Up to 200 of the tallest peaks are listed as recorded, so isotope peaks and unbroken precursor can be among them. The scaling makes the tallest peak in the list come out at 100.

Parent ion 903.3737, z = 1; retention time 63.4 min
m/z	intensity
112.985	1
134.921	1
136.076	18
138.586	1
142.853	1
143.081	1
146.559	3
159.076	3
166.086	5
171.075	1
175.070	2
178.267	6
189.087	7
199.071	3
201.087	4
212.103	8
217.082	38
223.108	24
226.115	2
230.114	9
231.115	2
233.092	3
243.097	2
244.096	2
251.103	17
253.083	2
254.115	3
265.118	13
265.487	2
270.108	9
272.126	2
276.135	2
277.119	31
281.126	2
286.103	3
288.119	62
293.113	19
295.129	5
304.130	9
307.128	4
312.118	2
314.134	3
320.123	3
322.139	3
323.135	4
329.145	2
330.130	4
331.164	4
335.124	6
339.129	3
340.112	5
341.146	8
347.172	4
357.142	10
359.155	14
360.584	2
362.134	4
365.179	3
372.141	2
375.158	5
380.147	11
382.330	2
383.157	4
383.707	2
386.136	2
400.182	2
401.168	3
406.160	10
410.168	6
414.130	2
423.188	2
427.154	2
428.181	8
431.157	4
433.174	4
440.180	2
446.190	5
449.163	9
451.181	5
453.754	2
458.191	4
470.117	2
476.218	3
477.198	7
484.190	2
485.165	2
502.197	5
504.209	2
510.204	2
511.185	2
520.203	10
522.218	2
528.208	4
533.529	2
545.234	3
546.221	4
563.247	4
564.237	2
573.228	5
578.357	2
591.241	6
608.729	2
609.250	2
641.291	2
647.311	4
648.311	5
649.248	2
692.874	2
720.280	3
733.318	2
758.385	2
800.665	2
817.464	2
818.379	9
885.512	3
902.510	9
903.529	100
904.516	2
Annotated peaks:
136.076  immonium Y
166.086  y(1)
189.087  a(2)
212.103  AAS-H2O internal
217.082  b(2)
230.114  AAS internal
231.115  AAS internal isotope
254.115  EAA-H2O internal
272.126  EAA internal
277.119  y(2)-H2O
288.119  b(3)
295.129  y(2)
304.130  ASY-H2O internal
322.139  ASY internal
331.164  a(4)
341.146  b(4)-H2O
359.155  b(4)
362.134  SYE-H2O internal
380.147  SYE internal
428.181  b(5)-H2O
440.180  y(3)-H2O
446.190  b(5)
451.181  ASYE internal
458.191  y(3)
591.241  b(6)-H2O
609.250  b(6)
720.280  b(7)-H2O
Rank 1: SEAASYEF
ID confidence: 99%
Monoisotopic mass: 902.3658 Da
Precursor mass error: +0.7 ppm
Share of listed intensity explained: 38%
Bond coverage: 6 of 7
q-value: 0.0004
Protein match: Developmentally-regulated GTP-binding protein 2 (DRG2, P55039)
Protein positions: 87-94
Species: Homo sapiens

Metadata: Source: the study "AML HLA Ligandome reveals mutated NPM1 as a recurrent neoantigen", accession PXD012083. Sample from Homo sapiens. The peptides under study were measured in the absence of a protease digestion step. The spectra were recorded with HCD fragmentation.